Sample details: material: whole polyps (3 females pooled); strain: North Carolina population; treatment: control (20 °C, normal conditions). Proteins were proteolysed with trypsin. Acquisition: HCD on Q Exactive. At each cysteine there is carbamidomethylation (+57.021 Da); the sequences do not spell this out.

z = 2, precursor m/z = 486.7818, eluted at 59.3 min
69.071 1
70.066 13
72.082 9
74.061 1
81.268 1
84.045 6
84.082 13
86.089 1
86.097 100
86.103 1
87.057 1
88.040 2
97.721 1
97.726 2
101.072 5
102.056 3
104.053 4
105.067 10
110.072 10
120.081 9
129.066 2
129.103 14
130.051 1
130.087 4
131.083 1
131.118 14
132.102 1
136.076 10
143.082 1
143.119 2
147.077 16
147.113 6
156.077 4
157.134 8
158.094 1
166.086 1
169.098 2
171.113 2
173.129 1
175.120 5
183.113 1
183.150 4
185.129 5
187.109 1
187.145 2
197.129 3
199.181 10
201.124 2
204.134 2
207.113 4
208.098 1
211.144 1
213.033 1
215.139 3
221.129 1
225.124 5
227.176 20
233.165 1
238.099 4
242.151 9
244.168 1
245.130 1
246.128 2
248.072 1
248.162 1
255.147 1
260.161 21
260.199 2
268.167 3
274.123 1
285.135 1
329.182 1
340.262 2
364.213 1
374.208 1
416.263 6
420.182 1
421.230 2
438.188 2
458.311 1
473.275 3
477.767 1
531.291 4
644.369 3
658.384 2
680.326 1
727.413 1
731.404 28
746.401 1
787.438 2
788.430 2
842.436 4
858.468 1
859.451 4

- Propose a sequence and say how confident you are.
  LQSLDQLR (0.99)

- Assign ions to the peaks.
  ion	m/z
imm(Q-NH3)	84.045
imm(L/I)	86.097
imm(D)	88.040
imm(Q)	101.072
y1-NH3	158.094
y1	175.120
b2-NH3	225.124
b2	242.151
b3	329.182
y3	416.263
y7-H2O(2+)	421.230
prec-H2O(2+)	477.767
y4	531.291
y5	644.369
y6	731.404
y7-NH3	842.436
y7	859.451

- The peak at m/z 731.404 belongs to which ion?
  That's y6 at m/z 731.404, in other words the last 6 residues (SLDQLR), charge 1+.

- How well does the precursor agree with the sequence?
  Calc. m/z 486.7773, error +9.3 ppm.

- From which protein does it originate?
  Alpha actinin (NEMVEDRAFT_v1g206855, A7S4X0), residues 500 to 507 (not unique: other genes encoding it, 1).